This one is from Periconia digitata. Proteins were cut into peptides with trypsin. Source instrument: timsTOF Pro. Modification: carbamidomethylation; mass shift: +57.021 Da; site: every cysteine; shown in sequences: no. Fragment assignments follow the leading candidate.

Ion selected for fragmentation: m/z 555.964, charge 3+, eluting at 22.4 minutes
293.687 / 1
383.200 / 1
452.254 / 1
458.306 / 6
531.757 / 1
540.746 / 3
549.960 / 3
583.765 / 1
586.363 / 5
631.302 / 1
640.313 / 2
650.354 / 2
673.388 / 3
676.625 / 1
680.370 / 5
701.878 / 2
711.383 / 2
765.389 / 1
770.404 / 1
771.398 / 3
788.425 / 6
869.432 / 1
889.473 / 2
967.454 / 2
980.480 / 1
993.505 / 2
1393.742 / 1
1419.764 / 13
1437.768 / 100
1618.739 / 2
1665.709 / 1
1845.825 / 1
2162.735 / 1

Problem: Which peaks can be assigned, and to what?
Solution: y4 = 458.306 | y5 +Q = 586.363 | y5^2 = 293.687 | y6 +S = 673.388 | y7 +D = 788.425 | y8 +T = 889.473 | y13 = 1437.768 | b6 = 680.370 | b9 +PTD = 993.505 | b12^2 +SQA = 640.313 | y7-H2O = 770.404 | y7-NH3 = 771.398 | y13-H2O = 1419.764 | b10-H2O^2 = 531.757 | b12-H2O^2 = 631.302 | precursor-H2O^3 = 549.960

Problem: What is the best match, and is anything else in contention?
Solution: DIPRPTPTDSQALVR (very strong, 99%)

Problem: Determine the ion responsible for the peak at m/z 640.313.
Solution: Peak m/z 640.313 -> b12^2: the first 12 residues (DIPRPTPTDSQA), charge 2+.

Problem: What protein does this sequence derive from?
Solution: Enoyl reductase (ER) domain-containing protein (PDIGIT_LOCUS8246, A0A9W4UG95), residues 24 to 38.